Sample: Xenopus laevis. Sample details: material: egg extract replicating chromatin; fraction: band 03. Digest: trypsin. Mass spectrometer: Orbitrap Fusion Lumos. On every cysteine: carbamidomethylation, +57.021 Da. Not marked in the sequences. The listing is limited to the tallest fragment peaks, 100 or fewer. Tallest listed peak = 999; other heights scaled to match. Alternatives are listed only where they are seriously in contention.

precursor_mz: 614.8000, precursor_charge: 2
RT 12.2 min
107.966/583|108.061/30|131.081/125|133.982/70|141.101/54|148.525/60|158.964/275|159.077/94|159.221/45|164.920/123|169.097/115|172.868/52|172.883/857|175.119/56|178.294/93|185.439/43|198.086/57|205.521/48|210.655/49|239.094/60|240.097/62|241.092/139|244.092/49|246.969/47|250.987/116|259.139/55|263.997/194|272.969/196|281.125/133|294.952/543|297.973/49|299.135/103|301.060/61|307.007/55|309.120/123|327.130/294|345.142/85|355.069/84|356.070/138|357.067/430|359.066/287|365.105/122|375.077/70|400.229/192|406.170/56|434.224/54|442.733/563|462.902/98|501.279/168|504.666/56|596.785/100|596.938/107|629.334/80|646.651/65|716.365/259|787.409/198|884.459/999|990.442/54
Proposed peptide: EGGTPASQTPQR, confident, 99%
PTMs: none; Elemental formula: C49H81N17O20; Matched intensity: 33%; Bonds covered: 8 of 11; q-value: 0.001; Precursor neutral mass: 1227.585 Da
Ions assigned:
- y1+, 175.119
- y3+, 400.229
- y4+, 501.279
- y5+, 629.334
- y6+, 716.365
- y7+, 787.409
- y8+, 884.459
- y8++, 442.733
- b3+, 244.092
- b4+, 345.142
- y8-NH3++, 434.224
- b4-H2O+, 327.130
- a2+, 159.077